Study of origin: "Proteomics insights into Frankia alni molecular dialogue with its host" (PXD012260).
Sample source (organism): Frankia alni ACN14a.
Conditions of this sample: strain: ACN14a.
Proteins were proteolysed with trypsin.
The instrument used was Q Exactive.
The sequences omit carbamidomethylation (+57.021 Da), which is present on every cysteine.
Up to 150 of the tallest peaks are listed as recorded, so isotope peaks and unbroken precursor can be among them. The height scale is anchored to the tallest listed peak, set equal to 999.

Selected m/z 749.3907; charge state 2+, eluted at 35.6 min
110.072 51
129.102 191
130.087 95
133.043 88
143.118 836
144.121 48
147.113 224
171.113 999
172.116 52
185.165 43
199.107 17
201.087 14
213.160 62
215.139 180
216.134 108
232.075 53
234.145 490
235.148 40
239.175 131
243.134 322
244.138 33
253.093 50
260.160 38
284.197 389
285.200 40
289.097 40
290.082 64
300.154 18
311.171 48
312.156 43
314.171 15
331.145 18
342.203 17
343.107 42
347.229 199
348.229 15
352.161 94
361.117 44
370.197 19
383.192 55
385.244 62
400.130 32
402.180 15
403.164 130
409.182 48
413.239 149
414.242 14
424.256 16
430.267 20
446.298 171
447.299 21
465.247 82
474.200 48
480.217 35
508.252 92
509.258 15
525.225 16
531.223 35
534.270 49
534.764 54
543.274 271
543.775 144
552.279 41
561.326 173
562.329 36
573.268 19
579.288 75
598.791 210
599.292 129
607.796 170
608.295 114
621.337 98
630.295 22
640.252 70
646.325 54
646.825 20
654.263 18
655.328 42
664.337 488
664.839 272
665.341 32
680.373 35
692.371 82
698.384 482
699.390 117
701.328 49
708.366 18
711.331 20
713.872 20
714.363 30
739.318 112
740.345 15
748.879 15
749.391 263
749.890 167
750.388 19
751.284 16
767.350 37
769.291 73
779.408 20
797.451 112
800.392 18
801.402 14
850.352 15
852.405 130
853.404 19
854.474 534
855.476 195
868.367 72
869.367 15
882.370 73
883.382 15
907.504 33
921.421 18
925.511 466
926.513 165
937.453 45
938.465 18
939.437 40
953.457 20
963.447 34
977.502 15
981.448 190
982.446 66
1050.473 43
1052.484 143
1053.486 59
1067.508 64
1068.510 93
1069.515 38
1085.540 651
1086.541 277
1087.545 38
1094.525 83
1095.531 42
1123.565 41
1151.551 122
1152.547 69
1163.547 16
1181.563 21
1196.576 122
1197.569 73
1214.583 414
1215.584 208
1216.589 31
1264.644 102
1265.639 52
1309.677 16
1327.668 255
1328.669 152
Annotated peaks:
147.113 y1
234.145 y2
347.229 y3
446.298 y4
561.326 y5
698.384 y6
797.451 y7
854.474 y8
925.511 y9
1085.540 y10
543.274 y10++
1214.583 y11
607.796 y11++
1327.668 y12
664.337 y12++
713.872 y13++
171.113 b2
284.197 b3
413.239 b4
573.268 b5
701.328 b7
800.392 b8
937.453 b9
1052.484 b10
1151.551 b11
1264.644 b12
129.102 y1-H2O
130.087 y1-NH3
216.134 y2-H2O
680.373 y6-H2O
907.504 y9-H2O
1068.510 y10-NH3
534.270 y10-H2O++
534.764 y10-NH3++
1196.576 y11-H2O
598.791 y11-H2O++
655.328 y12-H2O++
143.118 a2
385.244 a4
749.391 p++
185.165 int. VL-CO
213.160 int. VL
215.139 int. LE-CO
232.075 int. CA
243.134 int. LE
253.093 int. HD
289.097 int. CAG
290.082 int. EC
342.203 int. VLE
343.107 int. ECA-H2O
352.161 int. VHD
361.117 int. ECA
403.164 int. LEC
409.182 int. GVHD
465.247 int. HDVL
474.200 int. LECA
110.072 H immonium
133.043 C(cam) immonium
144.121 a2 iso1
172.116 b2 iso1
235.148 y2 iso1
244.138 int. LE iso1
285.200 b3 iso1
348.229 y3 iso1
414.242 b4 iso1
447.299 y4 iso1
543.775 y10++ iso1
562.329 y5 iso1
599.292 y11-H2O++ iso1
608.295 y11++ iso1
664.839 y12++ iso1
665.341 y12++ iso2
699.390 y6 iso1
749.890 p++ iso1
750.388 p++ iso2
801.402 b8 iso1
855.476 y8 iso1
926.513 y9 iso1
938.465 b9 iso1
1053.486 b10 iso1
1069.515 y10-NH3 iso1
1086.541 y10 iso1
1087.545 y10 iso2
1152.547 b11 iso1
1197.569 y11-H2O iso1
1215.584 y11 iso1
1216.589 y11 iso2
1265.639 b12 iso1
1328.669 y12 iso1
Best hit: AVLECAGVHDVLSK 99%
Modifications: only the fixed ones | Error: +0.8 ppm | Source protein: Small ribosomal subunit protein uS5 (rpsE, Q0RRQ4) | Taxon: Frankia alni | Neutral mass: 1496.767 Da